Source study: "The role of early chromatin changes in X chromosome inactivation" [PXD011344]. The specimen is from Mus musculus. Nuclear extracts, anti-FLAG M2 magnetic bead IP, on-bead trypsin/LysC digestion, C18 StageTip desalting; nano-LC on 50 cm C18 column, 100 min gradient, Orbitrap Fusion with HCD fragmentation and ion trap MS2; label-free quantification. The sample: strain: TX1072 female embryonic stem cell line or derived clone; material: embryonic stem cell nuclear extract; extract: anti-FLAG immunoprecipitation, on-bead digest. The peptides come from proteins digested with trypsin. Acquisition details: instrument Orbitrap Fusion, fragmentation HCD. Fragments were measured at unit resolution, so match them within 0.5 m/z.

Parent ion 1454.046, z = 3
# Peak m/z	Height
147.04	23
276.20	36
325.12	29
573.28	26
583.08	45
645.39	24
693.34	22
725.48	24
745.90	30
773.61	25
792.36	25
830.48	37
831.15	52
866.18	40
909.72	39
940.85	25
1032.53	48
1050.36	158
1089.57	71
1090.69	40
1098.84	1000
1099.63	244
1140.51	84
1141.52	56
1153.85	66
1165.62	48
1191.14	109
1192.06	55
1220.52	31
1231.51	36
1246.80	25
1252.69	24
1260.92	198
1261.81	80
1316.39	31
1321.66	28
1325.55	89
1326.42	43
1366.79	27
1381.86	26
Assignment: FQNSSVEDDDDVVFIEPVQPPPSSAPLVADQRPITFTSSK with an M+1 precursor - 0.15; alternatively FQNSSVEDDDDVVFIEPVQPPPSSAPLVADQ[+0.9840]RPITFTSSK - 0.10; alternatively FQNSSVEDDDDVVFIEPVQ[+0.9840]PPPSSAPLVADQRPITFTSSK - 0.05; alternatively none of these - 0.70
Observed mass: 4359.116 Da (M+1 peak)
Marked peaks (best match): 147.04 y1; 276.20 b2; 583.08 y10^2+; 645.39 b6-18; 725.48 y13^2+; 792.36 b7; 830.48 y15^2+; 866.18 y16^2+; 909.72 y17^2+; 1050.36 y20^2+; 1089.57 y21-18^2+; 1098.84 y21^2+; 1260.92 y24^2+; 1316.39 y25-18^2+; 1325.55 y25^2+; 1381.86 y26^2+